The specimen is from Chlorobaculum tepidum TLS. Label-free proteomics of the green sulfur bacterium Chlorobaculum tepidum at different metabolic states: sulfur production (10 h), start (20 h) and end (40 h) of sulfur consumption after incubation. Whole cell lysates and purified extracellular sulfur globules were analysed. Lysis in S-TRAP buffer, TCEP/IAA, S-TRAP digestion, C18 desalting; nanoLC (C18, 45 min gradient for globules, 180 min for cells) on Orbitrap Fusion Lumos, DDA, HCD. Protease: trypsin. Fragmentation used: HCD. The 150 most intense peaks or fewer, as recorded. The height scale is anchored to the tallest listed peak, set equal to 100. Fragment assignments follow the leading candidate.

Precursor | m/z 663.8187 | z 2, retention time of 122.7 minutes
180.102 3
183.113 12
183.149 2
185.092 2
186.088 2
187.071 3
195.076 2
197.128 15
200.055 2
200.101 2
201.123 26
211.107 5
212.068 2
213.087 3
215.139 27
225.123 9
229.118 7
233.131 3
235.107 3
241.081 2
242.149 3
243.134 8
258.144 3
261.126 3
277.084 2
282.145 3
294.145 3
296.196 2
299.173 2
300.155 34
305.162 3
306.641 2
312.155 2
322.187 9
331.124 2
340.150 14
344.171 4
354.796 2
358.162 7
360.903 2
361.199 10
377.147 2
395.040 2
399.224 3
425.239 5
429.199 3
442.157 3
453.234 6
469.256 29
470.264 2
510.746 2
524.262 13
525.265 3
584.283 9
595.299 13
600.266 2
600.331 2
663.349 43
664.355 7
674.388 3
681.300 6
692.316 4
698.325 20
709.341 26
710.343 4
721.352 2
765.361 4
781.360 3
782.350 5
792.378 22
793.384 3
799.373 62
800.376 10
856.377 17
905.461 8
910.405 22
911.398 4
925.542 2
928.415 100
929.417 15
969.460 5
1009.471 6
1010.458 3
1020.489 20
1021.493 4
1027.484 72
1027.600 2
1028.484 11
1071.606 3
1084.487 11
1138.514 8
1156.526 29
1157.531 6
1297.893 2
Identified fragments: 322.187 = y2 +FR | 469.256 = y3 +F | 584.283 = y4 +D | 698.325 = y5 +N | 799.373 = y6 +T | 928.415 = y7 +E | 1027.484 = y8 +V | 1156.526 = y9 +E | 300.155 = b3 +GLE | 399.224 = b4 +V | 305.162 = y2-NH3 | 681.300 = y5-NH3 | 781.360 = y6-H2O | 782.350 = y6-NH3 | 910.405 = y7-H2O | 1009.471 = y8-H2O | 1010.458 = y8-NH3 | 1138.514 = y9-H2O | 282.145 = b3-H2O | 201.123 = int(EV-CO) | 211.107 = int(EV-H2O) | 229.118 = int(EV) | 331.124 = int(TND) | 377.147 = int(NDF) | 800.376 = y6 M+1 | 929.417 = y7 M+1 | 1028.484 = y8 M+1 | 1157.531 = y9 M+1
Putative peptide: GLEVETNDFFR
Assignment confidence: 0.99
Other contenders: none
Formula: C59H87N15O20
Calculated mass: 1325.6252 Da
Precursor error: -1.8 ppm
Intensity explained: 55%
Backbone bonds with an ion: 8 of 10
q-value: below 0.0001
Species: Chlorobaculum tepidum
Neutral mass: 1325.623 Da
Order taken from the database: G1-L2, F10-R11
Further peaks fit a co-eluting peptide: ELDLM(ox)NAYWR, charge 2, m/z 663.81; its peaks: 243.134 = b2 | 358.162 = b3 | 361.199 = y2 | 524.262 = y3 | 595.299 = y4 | 709.341 = y5 | 856.377 = y6 | 969.460 = y7 | 1084.487 = y8